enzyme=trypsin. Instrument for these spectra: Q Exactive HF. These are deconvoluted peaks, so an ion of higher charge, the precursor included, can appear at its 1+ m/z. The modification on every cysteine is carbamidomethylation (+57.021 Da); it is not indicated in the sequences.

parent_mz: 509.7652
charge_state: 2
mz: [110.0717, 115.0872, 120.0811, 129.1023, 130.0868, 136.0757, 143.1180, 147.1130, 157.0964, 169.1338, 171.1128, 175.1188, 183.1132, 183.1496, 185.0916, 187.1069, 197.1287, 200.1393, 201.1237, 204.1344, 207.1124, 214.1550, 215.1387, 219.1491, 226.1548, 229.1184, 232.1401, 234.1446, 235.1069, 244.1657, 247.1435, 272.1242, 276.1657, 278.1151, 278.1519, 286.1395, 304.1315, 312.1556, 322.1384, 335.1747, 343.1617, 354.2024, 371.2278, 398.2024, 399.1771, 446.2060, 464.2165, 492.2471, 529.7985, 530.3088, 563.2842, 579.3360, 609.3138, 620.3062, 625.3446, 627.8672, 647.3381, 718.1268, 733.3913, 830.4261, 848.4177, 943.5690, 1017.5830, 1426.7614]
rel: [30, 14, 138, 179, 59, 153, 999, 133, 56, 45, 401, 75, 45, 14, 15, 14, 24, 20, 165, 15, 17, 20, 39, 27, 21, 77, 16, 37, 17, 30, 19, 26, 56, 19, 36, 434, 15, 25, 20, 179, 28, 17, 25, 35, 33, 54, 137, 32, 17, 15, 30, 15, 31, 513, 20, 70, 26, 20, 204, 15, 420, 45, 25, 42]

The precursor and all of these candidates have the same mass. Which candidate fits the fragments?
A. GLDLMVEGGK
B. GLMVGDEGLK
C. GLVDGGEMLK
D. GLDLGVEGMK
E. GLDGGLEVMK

D - GLDLGVEGMK. Matches among the b and y ions: 7 for A, 3 for B, 3 for C, 10 for D and 7 for E.

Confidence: near certain
Assignments:
- y1-H2O, 129.1023
- y1-NH3, 130.0868
- a2, 143.1180
- y1, 147.1130
- internal GV, 157.0964
- b2, 171.1128
- internal LD-CO, 201.1237
- internal LD, 229.1184
- y2, 278.1519
- b3, 286.1395
- y3, 335.1747
- internal GVEG, 343.1617
- y4-H2O, 446.2060
- y4, 464.2165
- y5, 563.2842
- y6, 620.3062
- y7, 733.3913
- y8, 848.4177